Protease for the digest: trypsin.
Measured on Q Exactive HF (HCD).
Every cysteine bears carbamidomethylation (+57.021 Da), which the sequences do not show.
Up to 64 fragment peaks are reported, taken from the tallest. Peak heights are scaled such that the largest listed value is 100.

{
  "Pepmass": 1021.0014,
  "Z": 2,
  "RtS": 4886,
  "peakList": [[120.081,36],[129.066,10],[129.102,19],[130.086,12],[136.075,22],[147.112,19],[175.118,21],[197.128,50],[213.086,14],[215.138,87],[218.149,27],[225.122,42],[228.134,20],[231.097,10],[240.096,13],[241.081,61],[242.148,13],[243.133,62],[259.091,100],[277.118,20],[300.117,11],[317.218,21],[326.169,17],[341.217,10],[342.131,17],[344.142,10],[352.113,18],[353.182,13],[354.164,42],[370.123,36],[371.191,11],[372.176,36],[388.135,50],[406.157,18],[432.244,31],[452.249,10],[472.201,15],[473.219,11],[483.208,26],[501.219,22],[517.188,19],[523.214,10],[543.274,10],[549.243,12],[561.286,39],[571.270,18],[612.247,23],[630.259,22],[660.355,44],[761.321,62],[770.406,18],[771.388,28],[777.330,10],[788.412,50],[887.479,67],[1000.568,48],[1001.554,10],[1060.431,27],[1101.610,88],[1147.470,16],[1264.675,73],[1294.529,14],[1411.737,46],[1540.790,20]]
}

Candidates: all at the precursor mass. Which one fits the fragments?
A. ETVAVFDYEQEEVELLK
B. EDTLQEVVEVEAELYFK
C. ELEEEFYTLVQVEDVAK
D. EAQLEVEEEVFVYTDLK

C (ELEEEFYTLVQVEDVAK). Per candidate, the matched b and y ions number 2 for A, 2 for B, 18 for C and 2 for D.

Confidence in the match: 99%
Assignments:
m/z 147.11: y1 +K
m/z 218.15: y2 +A
m/z 317.22: y3 +V
m/z 432.24: y4 +D
m/z 561.29: y5 +E
m/z 660.36: y6 +V
m/z 788.41: y7 +Q
m/z 887.48: y8 +V
m/z 1000.57: y9 +L
m/z 1101.61: y10 +T
m/z 1264.68: y11 +Y
m/z 1411.74: y12 +F
m/z 1540.79: y13 +E
m/z 243.13: b2 +EL
m/z 372.18: b3 +E
m/z 501.22: b4 +E
m/z 630.26: b5 +E
m/z 777.33: b6 +F
m/z 129.10: y1-H2O
m/z 130.09: y1-NH3
m/z 543.27: y5-H2O
m/z 770.41: y7-H2O
m/z 771.39: y7-NH3
m/z 225.12: b2-H2O
m/z 354.16: b3-H2O
m/z 483.21: b4-H2O
m/z 612.25: b5-H2O
m/z 215.14: a2
m/z 473.22: a4
m/z 228.13: int(VQ)
m/z 231.10: int(EE-CO)
m/z 241.08: int(EE-H2O)
m/z 259.09: int(EE)
m/z 277.12: int(EF)
m/z 341.22: int(LVQ)
m/z 344.14: int(VED)
m/z 370.12: int(EEE-H2O)
m/z 388.14: int(EEE)
m/z 406.16: int(EEF)
m/z 472.20: int(QVED)
m/z 120.08: imm F
m/z 136.08: imm Y